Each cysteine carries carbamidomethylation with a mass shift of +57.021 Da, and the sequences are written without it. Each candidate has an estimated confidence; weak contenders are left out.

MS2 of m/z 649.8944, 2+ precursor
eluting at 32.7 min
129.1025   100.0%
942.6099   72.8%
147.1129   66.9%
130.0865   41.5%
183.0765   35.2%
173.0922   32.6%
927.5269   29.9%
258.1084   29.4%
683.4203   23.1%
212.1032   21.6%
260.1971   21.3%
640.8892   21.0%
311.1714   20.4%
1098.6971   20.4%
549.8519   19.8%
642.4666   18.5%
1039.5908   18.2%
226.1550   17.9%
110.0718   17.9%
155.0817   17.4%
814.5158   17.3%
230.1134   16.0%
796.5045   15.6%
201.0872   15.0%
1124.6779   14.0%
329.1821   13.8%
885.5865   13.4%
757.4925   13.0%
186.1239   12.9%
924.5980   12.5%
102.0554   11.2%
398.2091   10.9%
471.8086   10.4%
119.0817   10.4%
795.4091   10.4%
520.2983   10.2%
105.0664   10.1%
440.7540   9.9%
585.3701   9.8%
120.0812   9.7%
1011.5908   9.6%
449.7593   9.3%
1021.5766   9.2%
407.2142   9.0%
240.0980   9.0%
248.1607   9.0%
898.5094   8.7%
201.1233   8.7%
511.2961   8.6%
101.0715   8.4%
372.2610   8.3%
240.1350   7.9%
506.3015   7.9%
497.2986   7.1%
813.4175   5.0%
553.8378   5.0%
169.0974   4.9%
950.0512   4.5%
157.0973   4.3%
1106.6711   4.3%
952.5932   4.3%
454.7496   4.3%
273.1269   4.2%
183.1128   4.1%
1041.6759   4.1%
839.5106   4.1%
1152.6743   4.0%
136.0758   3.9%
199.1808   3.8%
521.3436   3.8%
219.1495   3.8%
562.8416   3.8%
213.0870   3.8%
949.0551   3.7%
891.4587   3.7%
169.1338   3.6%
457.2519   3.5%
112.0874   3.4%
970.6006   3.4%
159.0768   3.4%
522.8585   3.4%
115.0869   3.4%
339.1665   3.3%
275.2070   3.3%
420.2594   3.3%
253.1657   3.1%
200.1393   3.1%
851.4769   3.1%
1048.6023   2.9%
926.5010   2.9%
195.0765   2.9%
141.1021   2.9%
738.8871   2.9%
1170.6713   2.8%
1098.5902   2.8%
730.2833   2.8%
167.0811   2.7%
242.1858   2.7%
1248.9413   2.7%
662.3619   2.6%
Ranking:
  EAGVGKDRILIK: 0.99
Formula: C57H103N17O17; Error: +1.9 ppm; Share of listed intensity explained: 64%; Taxon: Mus musculus; Neutral mass: 1297.774 Da; Order not shown by the fragments: none
Explained peaks: y1-H2O (129.1025), y8 (942.6099), y1 (147.1129), y1-NH3 (130.0865), b2-H2O (183.0765), a2 (173.0922), b3 (258.1084), y2 (260.1971), p-H2O++ (640.8892), y10 (1098.6971), y10++ (549.8519), y5 (642.4666), b10 (1039.5908), a3 (230.1134), b2 (201.0872), a11 (1124.6779), y7 (885.5865), y6 (757.4925), internal GK (186.1239), y8-H2O (924.5980), a1 (102.0554), b8-H2O++ (398.2091), y8++ (471.8086), b8-H2O (795.4091), b10++ (520.2983), y11++ (585.3701), a10 (1011.5908), b10-H2O (1021.5766), b8++ (407.2142), b3-H2O (240.0980), a9 (898.5094), b10-H2O++ (511.2961), b8 (813.4175), internal GV (157.0973), b9-H2O++ (454.7496), y9 (1041.6759), b11 (1152.6743), y9++ (521.3436), internal GKDR (457.2519), imm. R-NH3 (112.0874), b4-H2O (339.1665), b9 (926.5010), y2-H2O (242.1858)

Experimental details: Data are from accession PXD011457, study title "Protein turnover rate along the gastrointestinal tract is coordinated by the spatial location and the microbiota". Organism(s): Mus musculus. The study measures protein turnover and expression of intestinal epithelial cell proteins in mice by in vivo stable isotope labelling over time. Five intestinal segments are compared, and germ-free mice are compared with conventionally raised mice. Sample conditions: fraction: SAX fraction pH 11. For digestion, trypsin was used. For these spectra the fragmentation method was HCD.